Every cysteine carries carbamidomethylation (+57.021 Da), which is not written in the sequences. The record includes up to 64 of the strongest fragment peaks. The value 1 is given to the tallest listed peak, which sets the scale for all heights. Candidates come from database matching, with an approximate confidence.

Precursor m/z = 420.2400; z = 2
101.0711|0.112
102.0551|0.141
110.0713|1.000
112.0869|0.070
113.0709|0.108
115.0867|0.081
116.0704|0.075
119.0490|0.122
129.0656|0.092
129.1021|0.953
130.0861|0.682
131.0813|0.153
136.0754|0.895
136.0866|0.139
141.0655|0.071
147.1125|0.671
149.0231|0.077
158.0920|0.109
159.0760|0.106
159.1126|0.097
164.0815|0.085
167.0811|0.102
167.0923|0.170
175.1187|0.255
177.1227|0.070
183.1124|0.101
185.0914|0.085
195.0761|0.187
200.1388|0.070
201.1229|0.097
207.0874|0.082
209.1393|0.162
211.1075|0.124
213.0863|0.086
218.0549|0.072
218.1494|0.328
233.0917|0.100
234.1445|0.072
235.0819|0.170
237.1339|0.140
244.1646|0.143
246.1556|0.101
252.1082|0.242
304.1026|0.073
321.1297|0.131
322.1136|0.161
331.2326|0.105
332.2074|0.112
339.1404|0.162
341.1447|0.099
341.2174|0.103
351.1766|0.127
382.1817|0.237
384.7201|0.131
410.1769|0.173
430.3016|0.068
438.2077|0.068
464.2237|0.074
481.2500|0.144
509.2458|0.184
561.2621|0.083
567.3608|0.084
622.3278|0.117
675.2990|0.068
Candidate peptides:
1. ASNHVIAK [99%]
Formula: C36H62N12O11; Calculated mass: 838.4661 Da; Backbone bonds with an ion: 7 of 7; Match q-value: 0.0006; Source protein: 60S ribosomal protein L18a (bma-rpl-20, A0A0H5SC59); Protein positions: 37-44; Neutral mass: 838.465 Da; Termini: one end was not made by the enzyme; Residues the ladder does not order: none
Assigned peaks: imm. H = 110.0713 | y1-H2O = 129.1021 | y1-NH3 = 130.0861 | a2 = 131.0813 | b2-H2O = 141.0655 | y1 = 147.1125 | b2 = 159.0760 | y2-H2O = 200.1388 | y2-NH3 = 201.1229 | y2 = 218.1494 | internal SNH-H2O = 321.1297 | y3 = 331.2326 | internal SNH = 339.1404 | internal NHV = 351.1766 | a4 = 382.1817 | y7++ = 384.7201 | b4 = 410.1769 | y4 = 430.3016 | internal SNHV = 438.2077 | a5 = 481.2500 | b5 = 509.2458 | y5 = 567.3608 | b6 = 622.3278

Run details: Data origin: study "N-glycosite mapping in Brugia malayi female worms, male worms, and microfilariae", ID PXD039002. Organism(s): Brugia malayi. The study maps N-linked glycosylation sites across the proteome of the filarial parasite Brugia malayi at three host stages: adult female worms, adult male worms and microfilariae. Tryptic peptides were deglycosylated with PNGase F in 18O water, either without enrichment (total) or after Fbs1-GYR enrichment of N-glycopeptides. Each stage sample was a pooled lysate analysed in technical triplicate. The sample: material: microfilariae; time: microfilariae; treatment: PNGase F deglycosylation in 18O water; extract: total tryptic peptides (no enrichment). Protein cleavage by trypsin. The fragmentation method was HCD, and the measurements were made on Q Exactive.